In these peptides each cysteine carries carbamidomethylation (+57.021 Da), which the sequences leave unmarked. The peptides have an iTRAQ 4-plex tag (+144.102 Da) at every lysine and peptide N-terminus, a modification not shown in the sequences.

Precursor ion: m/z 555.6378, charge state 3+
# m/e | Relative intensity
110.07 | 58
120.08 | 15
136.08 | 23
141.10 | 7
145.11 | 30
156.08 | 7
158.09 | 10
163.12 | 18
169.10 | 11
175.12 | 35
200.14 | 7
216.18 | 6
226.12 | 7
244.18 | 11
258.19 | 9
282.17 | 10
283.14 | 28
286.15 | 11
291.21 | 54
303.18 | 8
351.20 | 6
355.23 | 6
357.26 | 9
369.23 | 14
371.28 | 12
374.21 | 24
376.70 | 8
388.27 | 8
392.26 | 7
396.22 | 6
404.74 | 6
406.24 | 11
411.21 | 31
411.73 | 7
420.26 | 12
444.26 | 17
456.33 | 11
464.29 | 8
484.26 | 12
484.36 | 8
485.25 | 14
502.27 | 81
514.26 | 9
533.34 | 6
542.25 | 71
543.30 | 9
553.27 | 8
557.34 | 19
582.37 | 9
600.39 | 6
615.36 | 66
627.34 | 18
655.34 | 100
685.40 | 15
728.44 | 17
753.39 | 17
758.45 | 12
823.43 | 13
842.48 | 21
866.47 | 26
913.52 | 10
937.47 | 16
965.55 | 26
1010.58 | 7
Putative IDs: {"HEMLPANLIQAQR": "99%"}
Modified residues: only the fixed ones
Molecular formula: C69[13C]3H121N22[15N]O20S
Calculated mass: 1663.8950 Da
Precursor mass error: -2.1 ppm
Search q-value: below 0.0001
Residues the ladder does not order: none
Annotation: 110.07 imm(H), 141.10 int PA-CO, 145.11 tag ion, 158.09 y1-NH3, 169.10 int PA, 175.12 y1, 282.17 b1, 283.14 int PAN, 286.15 y2-NH3, 303.18 y2, 374.21 y3, 376.70 b5++, 396.22 int LPAN, 411.21 b2, 484.26 y4-H2O, 485.25 y4-NH3, 502.27 y4, 514.26 a3, 542.25 b3, 615.36 y5, 627.34 a4, 655.34 b4, 728.44 y6, 823.43 b6, 842.48 y7, 913.52 y8, 937.47 b7, 1010.58 y9

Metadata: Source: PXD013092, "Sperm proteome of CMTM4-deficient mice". Sample organism: Mus musculus. Sample conditions: material: sperm; itraq mix: Cmtm4 knockout and wild type. The proteins underwent trypsin digestion. The instrument was Q Exactive.